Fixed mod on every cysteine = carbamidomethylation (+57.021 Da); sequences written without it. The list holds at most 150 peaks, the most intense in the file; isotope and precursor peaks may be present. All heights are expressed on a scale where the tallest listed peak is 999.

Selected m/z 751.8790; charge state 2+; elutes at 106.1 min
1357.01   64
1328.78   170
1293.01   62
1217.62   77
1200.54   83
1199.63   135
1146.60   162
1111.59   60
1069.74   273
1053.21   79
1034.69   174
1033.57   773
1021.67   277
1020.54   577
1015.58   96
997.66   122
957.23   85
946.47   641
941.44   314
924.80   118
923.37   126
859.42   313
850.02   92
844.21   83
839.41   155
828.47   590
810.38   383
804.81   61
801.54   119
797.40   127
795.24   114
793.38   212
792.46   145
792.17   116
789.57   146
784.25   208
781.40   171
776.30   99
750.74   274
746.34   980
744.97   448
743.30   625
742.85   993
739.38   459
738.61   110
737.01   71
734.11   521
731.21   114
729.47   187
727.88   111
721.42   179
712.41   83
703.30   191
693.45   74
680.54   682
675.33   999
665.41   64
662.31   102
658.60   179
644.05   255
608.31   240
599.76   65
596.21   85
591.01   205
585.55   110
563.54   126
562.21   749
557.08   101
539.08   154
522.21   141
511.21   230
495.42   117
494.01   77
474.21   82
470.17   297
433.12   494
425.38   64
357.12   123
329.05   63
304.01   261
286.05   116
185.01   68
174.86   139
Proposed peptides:
#1 IGDALSSLALEEER: 99%
Molecular formula: C63H107N17O25; Theoretical neutral mass: 1501.7624 Da; Explained intensity: 50%; Cleavages seen: 11 of 13; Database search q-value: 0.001; Protein: QmoB: predicted quinone interacting membrane bound oxidoreductase, subunit B (qmoB, K0NFV0); Location: 729-742; Protein's organism: Desulfobacula toluolica; Neutral mass: 1501.743 Da
Ion assignments:
y5+ 675.33
prec-H2O++ 742.85
y6+ 746.34
y9+ 1033.57
y4+ 562.21
y8+ 946.47
b9+ 828.47
y3+ 433.12
b8-H2O+ 739.38
b9-H2O+ 810.38
b10+ 941.44
y7+ 859.42
b5+ 470.17
y2+ 304.01
y9+ 13C 1034.69
b13+ 1328.78
y10+ 1146.60
y1+ 174.86
b12+ 1199.63
b10-H2O+ 923.37
b4+ 357.12
b3+ 286.05
b6+ 557.08
b12+ 13C 1200.54
y11+ 1217.62
a4+ 329.05

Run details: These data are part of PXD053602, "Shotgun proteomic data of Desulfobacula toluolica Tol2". Sample from Desulfobacula toluolica Tol2. Sample conditions: strain: Tol2; material: cells. enzyme=trypsin. Acquisition instrument: Bruker Daltonics amaZon series. Low-resolution MS/MS; allow 0.5 m/z on fragment masses.